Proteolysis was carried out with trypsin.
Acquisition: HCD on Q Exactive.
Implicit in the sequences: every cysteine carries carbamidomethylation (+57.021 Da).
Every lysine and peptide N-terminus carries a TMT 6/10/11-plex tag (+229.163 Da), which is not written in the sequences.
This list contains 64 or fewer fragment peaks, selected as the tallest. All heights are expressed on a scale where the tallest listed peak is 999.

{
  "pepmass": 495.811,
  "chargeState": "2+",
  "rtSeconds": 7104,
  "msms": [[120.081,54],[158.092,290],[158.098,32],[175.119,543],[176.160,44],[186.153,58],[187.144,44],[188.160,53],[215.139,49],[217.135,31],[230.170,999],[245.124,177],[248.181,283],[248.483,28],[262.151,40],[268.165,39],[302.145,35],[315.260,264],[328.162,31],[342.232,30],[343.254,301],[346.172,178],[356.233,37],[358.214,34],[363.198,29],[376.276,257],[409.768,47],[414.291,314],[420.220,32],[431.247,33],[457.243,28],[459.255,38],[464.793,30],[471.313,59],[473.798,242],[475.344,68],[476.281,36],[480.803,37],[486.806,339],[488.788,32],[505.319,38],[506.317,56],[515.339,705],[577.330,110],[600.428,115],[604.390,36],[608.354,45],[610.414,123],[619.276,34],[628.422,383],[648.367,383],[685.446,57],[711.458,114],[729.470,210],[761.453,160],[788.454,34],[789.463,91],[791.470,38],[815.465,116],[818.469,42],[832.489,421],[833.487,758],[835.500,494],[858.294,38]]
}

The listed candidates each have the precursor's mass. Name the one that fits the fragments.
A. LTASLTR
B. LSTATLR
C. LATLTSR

LATLTSR, candidate C. Matched b and y fragment ions: 5 for A, 3 for B and 11 for C.

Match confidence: 0.99
Interpreted peaks:
230.170: cleaved tag
515.339: b3
175.119: y1
628.422: b4
648.367: y6
486.806: prec-H2O 2+
414.291: b2
343.254: b1
158.092: y1-NH3
315.260: a1
729.470: b5
346.172: y3-NH3
245.124: y2-NH3
610.414: b4-H2O
600.428: a4
711.458: b5-H2O
577.330: y5
215.139: int TL
187.144: int TL-CO
262.151: y2
459.255: y4-NH3
476.281: y4
363.198: y3